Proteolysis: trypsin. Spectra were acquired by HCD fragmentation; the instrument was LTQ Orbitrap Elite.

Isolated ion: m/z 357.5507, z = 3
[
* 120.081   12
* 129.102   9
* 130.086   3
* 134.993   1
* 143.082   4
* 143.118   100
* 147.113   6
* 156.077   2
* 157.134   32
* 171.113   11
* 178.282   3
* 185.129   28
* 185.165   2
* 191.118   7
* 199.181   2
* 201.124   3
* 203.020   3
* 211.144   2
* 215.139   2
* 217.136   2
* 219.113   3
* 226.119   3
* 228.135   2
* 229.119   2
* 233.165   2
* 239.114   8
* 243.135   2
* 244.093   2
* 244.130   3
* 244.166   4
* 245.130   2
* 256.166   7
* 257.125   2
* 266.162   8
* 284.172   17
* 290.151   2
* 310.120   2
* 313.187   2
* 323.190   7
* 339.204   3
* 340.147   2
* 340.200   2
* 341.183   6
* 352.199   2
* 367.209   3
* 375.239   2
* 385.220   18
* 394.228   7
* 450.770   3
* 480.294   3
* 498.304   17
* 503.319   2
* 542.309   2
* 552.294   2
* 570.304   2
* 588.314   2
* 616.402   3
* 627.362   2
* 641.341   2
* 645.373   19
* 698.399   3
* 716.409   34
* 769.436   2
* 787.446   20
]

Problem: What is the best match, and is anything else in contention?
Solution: GILAAFLTHK, probability 99%

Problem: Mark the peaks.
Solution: 120.081 -> immonium F; 129.102 -> y1-18; 130.086 -> y1-17; 143.082 -> internal AA; 143.118 -> a2; 147.113 -> y1; 157.134 -> internal LA-28; 171.113 -> b2; 185.129 -> internal LA; 191.118 -> internal AF-28; 215.139 -> internal LT; 219.113 -> internal AF; 239.114 -> internal TH; 256.166 -> internal LAA; 266.162 -> y2-18; 284.172 -> y2; 290.151 -> internal AAF; 323.190 -> y5(2+); 352.199 -> internal LTH; 367.209 -> y3-18; 385.220 -> y3; 394.228 -> y7(2+); 450.770 -> y8(2+); 480.294 -> y4-18; 498.304 -> y4; 627.362 -> y5-18; 645.373 -> y5; 698.399 -> y6-18; 716.409 -> y6; 769.436 -> y7-18; 787.446 -> y7

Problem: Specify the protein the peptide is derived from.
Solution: UDP-glucose:glycoprotein glucosyltransferase 1 (Uggt2, E9Q4X2), residues 782 to 791.

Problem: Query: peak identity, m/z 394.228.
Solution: Ion: y7(2+). m/z: 394.228. Corresponds to the last 7 residues (AAFLTHK), charge 2+.

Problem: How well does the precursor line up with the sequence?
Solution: Theoretical m/z 357.5501; mass error +1.7 ppm.